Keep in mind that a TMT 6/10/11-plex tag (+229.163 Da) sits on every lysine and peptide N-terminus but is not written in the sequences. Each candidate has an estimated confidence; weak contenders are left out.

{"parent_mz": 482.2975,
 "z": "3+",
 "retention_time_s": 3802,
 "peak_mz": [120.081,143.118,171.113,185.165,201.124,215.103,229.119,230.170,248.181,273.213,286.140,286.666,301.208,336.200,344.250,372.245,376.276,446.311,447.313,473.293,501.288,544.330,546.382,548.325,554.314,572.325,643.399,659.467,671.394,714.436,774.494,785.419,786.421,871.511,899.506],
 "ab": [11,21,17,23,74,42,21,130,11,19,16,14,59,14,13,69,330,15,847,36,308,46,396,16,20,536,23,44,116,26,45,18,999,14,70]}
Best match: AAEAVDIVAK (99%)
Precursor mass error: +0.3 ppm; Cleavages seen: 9 of 9; From protein: GH09241p (CT19169, Q961R9); Location: 280-289; Observed mass: 1443.871 Da; Order not fixed by the main ion series: none
Matched peaks: 143.118 (internal AV-CO) | 171.113 (internal AV) | 201.124 (internal DI-CO) | 215.103 (internal VD) | 229.119 (internal DI) | 230.170 (tag ion) | 273.213 (a1+) | 286.140 (internal AVD) | 301.208 (b1+) | 344.250 (a2+) | 372.245 (b2+) | 376.276 (y1+) | 447.313 (y2+) | 473.293 (a3+) | 501.288 (b3+) | 544.330 (a4+) | 546.382 (y3+) | 554.314 (b4-H2O+) | 572.325 (b4+) | 643.399 (a5+) | 659.467 (y4+) | 671.394 (b5+) | 774.494 (y5+) | 786.421 (b6+) | 871.511 (a7+) | 899.506 (b7+)

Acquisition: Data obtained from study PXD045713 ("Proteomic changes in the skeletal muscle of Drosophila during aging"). The sample is from Drosophila melanogaster. Enzymatic digestion was performed using trypsin. Recorded with HCD fragmentation (instrument: Orbitrap Fusion).